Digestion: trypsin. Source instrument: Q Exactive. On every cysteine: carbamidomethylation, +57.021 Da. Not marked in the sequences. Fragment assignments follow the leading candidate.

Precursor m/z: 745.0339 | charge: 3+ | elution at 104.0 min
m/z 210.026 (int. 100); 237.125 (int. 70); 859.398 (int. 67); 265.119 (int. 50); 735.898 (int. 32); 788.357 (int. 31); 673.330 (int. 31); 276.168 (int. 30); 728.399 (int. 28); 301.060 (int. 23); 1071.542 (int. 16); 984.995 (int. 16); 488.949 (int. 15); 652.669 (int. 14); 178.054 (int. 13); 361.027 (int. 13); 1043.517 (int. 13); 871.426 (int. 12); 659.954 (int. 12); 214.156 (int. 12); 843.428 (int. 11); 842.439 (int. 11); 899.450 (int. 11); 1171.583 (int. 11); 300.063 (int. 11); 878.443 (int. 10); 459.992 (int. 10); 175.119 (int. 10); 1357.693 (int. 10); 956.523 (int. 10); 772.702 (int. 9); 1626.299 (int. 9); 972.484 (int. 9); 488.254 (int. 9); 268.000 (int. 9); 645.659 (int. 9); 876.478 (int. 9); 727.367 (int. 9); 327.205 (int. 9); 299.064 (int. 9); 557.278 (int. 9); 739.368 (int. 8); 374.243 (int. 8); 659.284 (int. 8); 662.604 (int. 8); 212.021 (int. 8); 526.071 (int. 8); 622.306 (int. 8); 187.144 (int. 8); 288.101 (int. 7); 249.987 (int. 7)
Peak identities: 175.12 = y1+ +R | 276.17 = y2+ +T | 488.25 = y4+ +PD | 673.33 = y6+ +AN | 788.36 = y7+ +D | 859.40 = y8+ +A | 972.48 = y9+ +I | 1043.52 = y10+ +A | 1171.58 = y11+ +Q | 842.44 = y15++ | 985.00 = y18++ +LGD | 265.12 = b2+ +TY | 622.31 = b11-H2O++ | 1357.69 = b12-NH3+ | 237.13 = a2+ | 739.37 = precursor-NH3+++ | 327.21 = internal PTK
ID: TYLGDPTKWQAIADANPDTR (secure)
Mods: none | Molecular formula: C98H149N27O33 | Monoisotopic mass: 2232.0811 Da | Error: -0.6 ppm | Matched intensity: 45% | Bond coverage: 11 of 19 | Observed mass: 2232.080 Da | Residues the ladder does not order: T1-Y2, L3-D5, P6-W9, A15-N16, P17-D18